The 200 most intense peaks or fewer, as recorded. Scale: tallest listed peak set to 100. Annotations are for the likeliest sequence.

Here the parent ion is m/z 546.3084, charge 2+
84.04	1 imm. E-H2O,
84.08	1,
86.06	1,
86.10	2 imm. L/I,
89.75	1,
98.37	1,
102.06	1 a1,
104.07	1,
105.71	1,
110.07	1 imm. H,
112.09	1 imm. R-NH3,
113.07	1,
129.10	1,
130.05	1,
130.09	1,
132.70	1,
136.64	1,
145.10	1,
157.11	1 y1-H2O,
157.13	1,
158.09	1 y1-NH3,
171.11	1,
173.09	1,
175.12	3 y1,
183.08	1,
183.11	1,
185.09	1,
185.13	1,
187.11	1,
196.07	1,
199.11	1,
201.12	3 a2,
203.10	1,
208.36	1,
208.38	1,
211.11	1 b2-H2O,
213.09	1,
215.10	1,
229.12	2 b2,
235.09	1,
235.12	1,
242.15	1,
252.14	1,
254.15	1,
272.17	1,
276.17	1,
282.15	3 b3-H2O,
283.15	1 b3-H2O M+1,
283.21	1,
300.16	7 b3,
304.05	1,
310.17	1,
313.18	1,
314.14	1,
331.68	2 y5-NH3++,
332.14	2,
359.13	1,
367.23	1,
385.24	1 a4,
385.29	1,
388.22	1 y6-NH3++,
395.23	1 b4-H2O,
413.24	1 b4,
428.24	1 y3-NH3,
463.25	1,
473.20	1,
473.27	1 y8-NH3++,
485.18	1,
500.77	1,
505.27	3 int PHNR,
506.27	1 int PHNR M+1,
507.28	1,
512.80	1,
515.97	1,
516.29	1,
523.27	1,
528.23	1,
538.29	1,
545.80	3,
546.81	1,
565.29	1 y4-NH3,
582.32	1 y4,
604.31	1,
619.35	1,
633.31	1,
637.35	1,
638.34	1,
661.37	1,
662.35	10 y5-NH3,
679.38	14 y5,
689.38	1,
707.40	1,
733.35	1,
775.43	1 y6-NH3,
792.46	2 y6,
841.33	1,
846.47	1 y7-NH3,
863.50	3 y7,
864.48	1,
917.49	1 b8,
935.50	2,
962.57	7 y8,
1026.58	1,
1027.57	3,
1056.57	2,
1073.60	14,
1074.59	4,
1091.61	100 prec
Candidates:
- EVAIPHNRR (confidence 99%)
Precursor mass error: +2.4 ppm | Share of listed intensity explained: 79% | Backbone bonds with an ion: 6 of 8 | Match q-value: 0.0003 | Taxon: Homo sapiens | Observed mass: 1090.602 Da | Order not shown by the fragments: H6-R8

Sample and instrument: The sample was obtained from Homo sapiens. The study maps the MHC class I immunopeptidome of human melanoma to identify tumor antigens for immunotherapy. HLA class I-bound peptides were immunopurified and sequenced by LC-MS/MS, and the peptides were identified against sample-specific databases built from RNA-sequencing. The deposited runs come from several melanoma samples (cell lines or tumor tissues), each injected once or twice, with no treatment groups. Experimental condition: extract: MHC class I immunoprecipitated peptides. No protease digestion was performed before the peptides were measured. Acquisition instrument: orbitrap.